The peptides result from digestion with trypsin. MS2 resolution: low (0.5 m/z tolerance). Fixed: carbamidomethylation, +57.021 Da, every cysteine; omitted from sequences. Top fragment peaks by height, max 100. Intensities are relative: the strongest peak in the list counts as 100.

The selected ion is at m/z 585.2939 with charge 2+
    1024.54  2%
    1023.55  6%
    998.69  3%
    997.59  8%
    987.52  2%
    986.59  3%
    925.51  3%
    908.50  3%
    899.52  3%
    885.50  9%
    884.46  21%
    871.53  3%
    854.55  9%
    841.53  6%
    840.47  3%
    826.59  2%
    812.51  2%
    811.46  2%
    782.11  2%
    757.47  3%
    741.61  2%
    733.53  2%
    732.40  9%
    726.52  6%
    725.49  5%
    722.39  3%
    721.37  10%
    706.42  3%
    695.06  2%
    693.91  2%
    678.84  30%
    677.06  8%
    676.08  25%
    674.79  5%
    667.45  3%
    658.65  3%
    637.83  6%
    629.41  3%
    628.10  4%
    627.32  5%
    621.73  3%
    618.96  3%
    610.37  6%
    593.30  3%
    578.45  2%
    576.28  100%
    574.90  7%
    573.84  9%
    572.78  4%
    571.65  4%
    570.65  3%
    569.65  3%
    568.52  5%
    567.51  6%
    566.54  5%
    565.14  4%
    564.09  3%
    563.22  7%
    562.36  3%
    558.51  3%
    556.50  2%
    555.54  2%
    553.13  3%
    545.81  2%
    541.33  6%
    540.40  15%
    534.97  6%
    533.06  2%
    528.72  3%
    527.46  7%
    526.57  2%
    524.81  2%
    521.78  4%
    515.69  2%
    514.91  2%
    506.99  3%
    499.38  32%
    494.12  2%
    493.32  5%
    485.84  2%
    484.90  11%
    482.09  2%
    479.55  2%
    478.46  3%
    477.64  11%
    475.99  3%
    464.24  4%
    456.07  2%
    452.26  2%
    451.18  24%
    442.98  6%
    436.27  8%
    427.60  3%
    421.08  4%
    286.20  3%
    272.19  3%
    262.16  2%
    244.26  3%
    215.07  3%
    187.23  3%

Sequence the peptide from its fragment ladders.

Neutral mass 1168.573 Da (precursor m/z 585.2939, 2+).

The y series is read from the C-terminus and starts from water plus a proton (19.018):
y2 262.16: +243.14 = tentatively D + K/Q, or E + N, or G + W, or R + S, order unknown
y4 464.24: +202.08 = tentatively A + M, or D + S, or T + T, order unknown
y5 593.30: +129.06 = E
y6 721.37: +128.07 = K/Q
y7 884.46: +163.09 = Y
y8 997.59: +113.13 = L/I
From the final y ion to the full peptide (MH+): 171.99 = tentatively A + T, or D + G, order unknown

The b-ion series, read from the N-terminus, with a start of 1.007 (one proton):
b(n) 286.20: +285.19 = tentatively E + R, or V + W, order unknown
b(n) 706.42: +420.22 = a stretch of undetermined residues
b(n) 908.50: +202.08 = tentatively A + M, or D + S, or T + T, order unknown
b(n) 1023.55: +115.05 = D
From the end of the b ladder to the whole peptide (MH+, less water): 128.02 = K/Q

Combined: [171.99]LY(K/Q)E[202.08]D(K/Q). These steps give only the mass of each gap. Leu and Ile weigh the same, so both are written L.

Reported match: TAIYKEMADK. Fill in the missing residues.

171.99 = TA (calculated 172.085)
202.08 = MA (calculated 202.078)
Its calculated mass is 1168.580 Da, and the precursor gives 1168.573.

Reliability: 99%
Interpreted peaks: 576.28 [precursor-H2O^2+] | 499.38 [y8^2+] | 884.46 [y7] | 721.37 [y6] | 885.50 [y7 isotope] | 997.59 [y8] | 1023.55 [b9] | 464.24 [y4] | 593.30 [y5] | 998.69 [y8 isotope] | 706.42 [b6] | 908.50 [b8] | 286.20 [b3] | 722.39 [y6 isotope] | 1024.54 [b9 isotope] | 262.16 [y2]